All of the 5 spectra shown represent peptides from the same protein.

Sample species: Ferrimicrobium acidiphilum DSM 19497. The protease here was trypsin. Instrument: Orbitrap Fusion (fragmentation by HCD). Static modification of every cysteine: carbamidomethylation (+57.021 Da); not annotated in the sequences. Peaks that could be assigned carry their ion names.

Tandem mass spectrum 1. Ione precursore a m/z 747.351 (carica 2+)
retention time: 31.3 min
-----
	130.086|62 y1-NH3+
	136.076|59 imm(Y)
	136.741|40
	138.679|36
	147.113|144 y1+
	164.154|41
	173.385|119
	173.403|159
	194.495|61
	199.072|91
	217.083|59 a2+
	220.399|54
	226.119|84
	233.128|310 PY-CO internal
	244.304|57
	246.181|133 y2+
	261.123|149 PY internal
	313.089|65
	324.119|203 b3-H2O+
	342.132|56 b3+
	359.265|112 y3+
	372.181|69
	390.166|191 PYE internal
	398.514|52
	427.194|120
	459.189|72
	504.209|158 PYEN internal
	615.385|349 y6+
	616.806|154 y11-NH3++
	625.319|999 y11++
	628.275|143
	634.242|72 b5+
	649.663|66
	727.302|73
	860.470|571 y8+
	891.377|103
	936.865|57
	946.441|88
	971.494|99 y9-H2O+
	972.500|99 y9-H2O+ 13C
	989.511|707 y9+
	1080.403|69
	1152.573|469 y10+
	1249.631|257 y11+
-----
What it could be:
* EDPYENMGAQLVK, probability 99%

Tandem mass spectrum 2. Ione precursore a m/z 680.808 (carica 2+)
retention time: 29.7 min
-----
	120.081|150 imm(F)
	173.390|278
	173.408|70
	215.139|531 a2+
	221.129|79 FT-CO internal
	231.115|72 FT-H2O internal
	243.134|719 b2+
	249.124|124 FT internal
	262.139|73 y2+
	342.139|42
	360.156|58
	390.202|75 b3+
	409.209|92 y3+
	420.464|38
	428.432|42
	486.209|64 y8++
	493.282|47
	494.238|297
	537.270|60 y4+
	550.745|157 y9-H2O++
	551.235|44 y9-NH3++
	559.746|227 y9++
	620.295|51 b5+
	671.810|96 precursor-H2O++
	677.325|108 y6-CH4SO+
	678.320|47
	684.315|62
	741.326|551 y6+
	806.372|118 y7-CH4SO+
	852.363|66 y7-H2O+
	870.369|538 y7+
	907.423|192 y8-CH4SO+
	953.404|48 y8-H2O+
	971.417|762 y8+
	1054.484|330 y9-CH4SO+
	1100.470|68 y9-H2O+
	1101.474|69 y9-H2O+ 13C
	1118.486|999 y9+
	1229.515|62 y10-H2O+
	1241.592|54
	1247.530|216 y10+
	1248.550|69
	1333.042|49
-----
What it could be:
* LEFTEGM(ox)QFDK, probability 99%

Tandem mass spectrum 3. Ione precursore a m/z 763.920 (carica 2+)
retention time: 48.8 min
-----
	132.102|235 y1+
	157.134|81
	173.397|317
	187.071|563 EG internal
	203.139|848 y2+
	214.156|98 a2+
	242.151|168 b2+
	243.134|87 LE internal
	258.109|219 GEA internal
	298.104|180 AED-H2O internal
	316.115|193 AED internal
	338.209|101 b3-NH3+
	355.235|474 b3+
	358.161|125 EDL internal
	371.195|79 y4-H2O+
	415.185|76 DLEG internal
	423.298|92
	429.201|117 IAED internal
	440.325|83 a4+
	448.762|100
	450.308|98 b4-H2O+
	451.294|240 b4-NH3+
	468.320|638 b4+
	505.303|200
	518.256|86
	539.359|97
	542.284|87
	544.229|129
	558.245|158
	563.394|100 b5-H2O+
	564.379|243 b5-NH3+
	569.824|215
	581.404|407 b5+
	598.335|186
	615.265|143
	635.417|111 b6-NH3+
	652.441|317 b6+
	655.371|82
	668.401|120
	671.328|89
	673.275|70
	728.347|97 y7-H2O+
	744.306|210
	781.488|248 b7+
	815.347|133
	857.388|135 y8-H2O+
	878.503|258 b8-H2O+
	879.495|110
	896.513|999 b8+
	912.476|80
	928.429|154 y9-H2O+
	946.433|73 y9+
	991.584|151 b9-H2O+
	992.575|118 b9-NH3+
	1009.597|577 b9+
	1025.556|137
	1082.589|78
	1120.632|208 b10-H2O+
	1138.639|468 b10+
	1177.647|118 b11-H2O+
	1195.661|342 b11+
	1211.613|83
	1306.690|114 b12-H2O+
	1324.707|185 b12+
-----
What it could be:
* QLLIIAEDLEGEAL, probability 99%

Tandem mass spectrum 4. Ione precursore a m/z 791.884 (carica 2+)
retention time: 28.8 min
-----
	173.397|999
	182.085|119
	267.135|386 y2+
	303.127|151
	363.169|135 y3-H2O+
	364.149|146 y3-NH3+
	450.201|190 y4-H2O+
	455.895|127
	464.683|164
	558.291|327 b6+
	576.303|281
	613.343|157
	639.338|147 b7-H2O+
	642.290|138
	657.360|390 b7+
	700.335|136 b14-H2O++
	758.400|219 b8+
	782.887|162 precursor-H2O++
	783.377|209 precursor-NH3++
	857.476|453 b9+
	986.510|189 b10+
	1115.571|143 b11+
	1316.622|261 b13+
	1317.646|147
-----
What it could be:
* VGKDGTVTVEESNTF, probability 99%

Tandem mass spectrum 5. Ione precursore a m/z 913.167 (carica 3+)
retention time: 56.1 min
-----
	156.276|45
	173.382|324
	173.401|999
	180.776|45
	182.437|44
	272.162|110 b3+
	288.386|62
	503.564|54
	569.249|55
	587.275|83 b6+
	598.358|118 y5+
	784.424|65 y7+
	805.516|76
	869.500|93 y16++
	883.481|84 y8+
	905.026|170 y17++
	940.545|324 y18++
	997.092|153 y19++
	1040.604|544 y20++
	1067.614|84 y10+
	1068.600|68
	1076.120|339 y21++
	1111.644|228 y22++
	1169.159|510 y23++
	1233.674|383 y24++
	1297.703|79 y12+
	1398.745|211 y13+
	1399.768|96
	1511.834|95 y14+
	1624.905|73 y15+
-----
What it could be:
* SALQ(deam)N(deam)AASIAALLLTTEALVADKPEPK, probability 98%

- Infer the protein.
  Chaperonin GroEL (groEL2, A0A0D8FX83).

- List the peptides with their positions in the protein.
  EDPYENMGAQLVK (62-74), VGKDGTVTVEESNTF (167-181), LEFTEGMQFDK (185-195), QLLIIAEDLEGEAL (244-257), SALQNAASIAALLLTTEALVADKPEPK (501-527).

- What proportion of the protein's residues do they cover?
  Together they cover 80 out of 550 residues (15%).